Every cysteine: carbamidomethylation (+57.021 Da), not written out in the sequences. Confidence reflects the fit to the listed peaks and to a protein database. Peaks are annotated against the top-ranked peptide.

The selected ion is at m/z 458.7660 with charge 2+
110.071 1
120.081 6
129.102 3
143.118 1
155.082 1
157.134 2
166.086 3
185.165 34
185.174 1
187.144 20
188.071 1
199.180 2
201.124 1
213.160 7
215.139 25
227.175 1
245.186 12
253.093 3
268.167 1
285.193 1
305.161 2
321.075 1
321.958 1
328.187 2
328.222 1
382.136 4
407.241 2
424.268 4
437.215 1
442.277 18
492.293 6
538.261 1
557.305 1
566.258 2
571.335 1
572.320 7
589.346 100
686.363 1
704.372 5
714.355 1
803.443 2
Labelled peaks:
166.09 → y1
492.29 → y4
589.35 → y5
704.37 → y6
803.44 → y7
213.16 → b2
328.19 → b3
305.16 → y2-NH3
572.32 → y5-NH3
686.36 → y6-H2O
185.17 → a2
155.08 → int. PG
268.17 → int. PGL
424.27 → int. PGLR
120.08 → F immonium
Best match: LVDPGLRF, 99%
Molecular formula: C43H69N11O11
Calculated monoisotopic mass: 915.5178 Da
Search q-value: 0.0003
Observed mass: 915.517 Da

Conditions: Source organism: Caenorhabditis elegans. The sample: strain: syp-4::ha(ie29); gfp::cosa-1(meIs8); genotype: HA-tagged SYP-4, GFP-tagged COSA-1; material: meiotic nuclei from germline; time: young adult (48 hours after L1); medium: peptone-enriched nematode growth medium with E. coli OP50; treatment: bait: anti-HA antibody (SYP-4::HA); extract: anti-HA immunoprecipitation, in-gel digestion. Digestion of the proteins employed chymotrypsin.